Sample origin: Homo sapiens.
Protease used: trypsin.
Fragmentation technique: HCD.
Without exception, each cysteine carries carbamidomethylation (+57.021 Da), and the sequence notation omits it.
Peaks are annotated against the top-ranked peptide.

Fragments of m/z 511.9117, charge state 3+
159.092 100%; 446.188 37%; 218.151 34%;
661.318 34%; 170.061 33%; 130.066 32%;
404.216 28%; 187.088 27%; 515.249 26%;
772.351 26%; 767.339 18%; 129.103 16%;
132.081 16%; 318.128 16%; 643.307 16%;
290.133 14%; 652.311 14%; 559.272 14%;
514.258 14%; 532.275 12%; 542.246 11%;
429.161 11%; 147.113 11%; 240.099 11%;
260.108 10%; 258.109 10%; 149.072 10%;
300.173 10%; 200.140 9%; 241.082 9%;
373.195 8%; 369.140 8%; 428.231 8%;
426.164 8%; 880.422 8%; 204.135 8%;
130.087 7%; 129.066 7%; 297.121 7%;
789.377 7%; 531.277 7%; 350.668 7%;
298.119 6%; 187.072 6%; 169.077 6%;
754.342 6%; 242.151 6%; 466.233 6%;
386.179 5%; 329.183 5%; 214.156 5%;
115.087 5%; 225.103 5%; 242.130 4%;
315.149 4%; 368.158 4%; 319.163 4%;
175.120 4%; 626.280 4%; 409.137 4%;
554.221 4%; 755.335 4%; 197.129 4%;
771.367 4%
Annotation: y1 +K = 147.113, y2 +A = 218.151, y4 +GE = 404.216, y5 +Q = 532.275, y6 +E = 661.318, y7 +Q = 789.377, b2 +WM = 318.128, b3 +Q = 446.188, b4 +L = 559.272, y1-H2O = 129.103, y1-NH3 = 130.087, y2-H2O = 200.140, y3-H2O = 329.183, y5-NH3 = 515.249, y6-H2O = 643.307, y7-H2O = 771.367, y7-NH3 = 772.351, b3-NH3 = 429.161, b4-NH3 = 542.246, a2 = 290.133, a4 = 531.277, int GE = 187.072, int QL-CO = 214.156, int QE-H2O = 240.099, int QL = 242.151, int QE = 258.109, int MQ = 260.108, int LW = 300.173, int WQ = 315.149, int MQL = 373.195, int QLW = 428.231, imm W = 159.092
Candidate sequences:
1. WMQLWQEQGEAK [0.99]
PTMs: none
Calculated mass: 1532.7082 Da
Share of listed intensity explained: 64%
Cleavages seen: 9 of 11
Source protein: NT-3 growth factor receptor (NTRK3, Q16288)
Location: 170-181
Protein's organism: Homo sapiens
Measured neutral mass: 1532.713 Da